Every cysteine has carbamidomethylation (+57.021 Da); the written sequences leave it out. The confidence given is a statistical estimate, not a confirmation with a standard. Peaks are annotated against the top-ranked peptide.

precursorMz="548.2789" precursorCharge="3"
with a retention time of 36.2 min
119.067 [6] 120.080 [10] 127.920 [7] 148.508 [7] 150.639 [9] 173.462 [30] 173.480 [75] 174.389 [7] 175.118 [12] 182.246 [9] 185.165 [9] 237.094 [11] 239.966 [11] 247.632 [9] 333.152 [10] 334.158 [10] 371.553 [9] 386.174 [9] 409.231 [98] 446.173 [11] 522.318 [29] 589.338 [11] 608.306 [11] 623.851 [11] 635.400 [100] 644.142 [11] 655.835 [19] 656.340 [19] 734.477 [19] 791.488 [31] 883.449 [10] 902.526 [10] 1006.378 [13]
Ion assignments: y1 +R = 175.118 | y3 +PH = 409.231 | y4 +L = 522.318 | y5 +L = 635.400 | y6 +V = 734.477 | y7 +G = 791.488 | y11^2 = 655.835 | b3 +QGF = 333.152 | y8-17 = 902.526 | immonium F = 120.080 | y11^2 M+1 = 656.340
Proposed peptide: QGFPM(+15.99)M(+15.99)QGVLLPHR
How sure: 99%
PTMs: oxidation on M5 and oxidation on M6 | Calculated monoisotopic mass: 1641.8120 Da | Precursor mass error: +1.8 ppm | Intensity explained: 55% | Bond coverage: 7 of 13 | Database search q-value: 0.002 | Neutral mass: 1641.815 Da | Order not shown by the fragments: Q1-F3, P4-Q7, P12-H13

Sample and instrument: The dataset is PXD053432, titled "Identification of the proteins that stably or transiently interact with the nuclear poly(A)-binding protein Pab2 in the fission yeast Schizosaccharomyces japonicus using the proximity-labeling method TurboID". The sample analysed here came from Schizosaccharomyces japonicus. Digestion was done with trypsin. Mass spectrometer: Orbitrap Fusion. Fragmentation method: HCD.